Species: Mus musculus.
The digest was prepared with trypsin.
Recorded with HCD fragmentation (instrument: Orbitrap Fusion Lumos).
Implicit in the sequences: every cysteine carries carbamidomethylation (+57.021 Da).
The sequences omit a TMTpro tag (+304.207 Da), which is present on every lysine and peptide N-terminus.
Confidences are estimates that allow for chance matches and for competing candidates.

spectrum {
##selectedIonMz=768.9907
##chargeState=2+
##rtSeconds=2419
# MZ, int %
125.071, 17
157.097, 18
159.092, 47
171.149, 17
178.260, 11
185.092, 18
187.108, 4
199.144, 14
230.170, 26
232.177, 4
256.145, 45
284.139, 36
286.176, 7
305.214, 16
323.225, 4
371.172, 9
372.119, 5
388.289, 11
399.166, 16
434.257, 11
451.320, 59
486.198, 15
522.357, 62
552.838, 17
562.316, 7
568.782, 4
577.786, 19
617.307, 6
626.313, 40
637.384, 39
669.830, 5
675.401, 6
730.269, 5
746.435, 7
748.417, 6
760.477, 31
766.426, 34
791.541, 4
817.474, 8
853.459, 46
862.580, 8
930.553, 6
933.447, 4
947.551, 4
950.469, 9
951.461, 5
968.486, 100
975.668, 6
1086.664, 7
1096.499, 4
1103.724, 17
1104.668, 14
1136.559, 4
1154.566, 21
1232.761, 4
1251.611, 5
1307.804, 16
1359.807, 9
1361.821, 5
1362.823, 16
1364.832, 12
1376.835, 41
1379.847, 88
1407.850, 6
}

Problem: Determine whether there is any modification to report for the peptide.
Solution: No, none.

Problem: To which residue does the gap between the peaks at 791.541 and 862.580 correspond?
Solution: Gap: 71.039 | Match: alanine (A) | Residue mass: 71.037

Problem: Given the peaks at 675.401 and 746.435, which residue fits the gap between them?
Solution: For a gap of 71.034, the match is alanine (A), with residue mass 71.037.

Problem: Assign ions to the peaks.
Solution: cleaved tag at 305.214, b1 at 434.257, y1 at 451.320, b2 at 562.316, b3 at 675.401, b4 at 746.435, precursor-NH3 2+ at 760.477, y4 at 791.541, b5 at 817.474, y5 at 862.580, b6 at 930.553, y6 at 975.668, b7 at 1086.664, y7 at 1103.724

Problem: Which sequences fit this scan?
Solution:
1. EQLAALRK	0.99

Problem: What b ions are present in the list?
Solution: b1, b2, b3, b4, b5, b6 and b7.

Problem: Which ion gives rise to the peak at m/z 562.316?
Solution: It is b2 at m/z 562.316: the first 2 residues (EQ), charge 1+.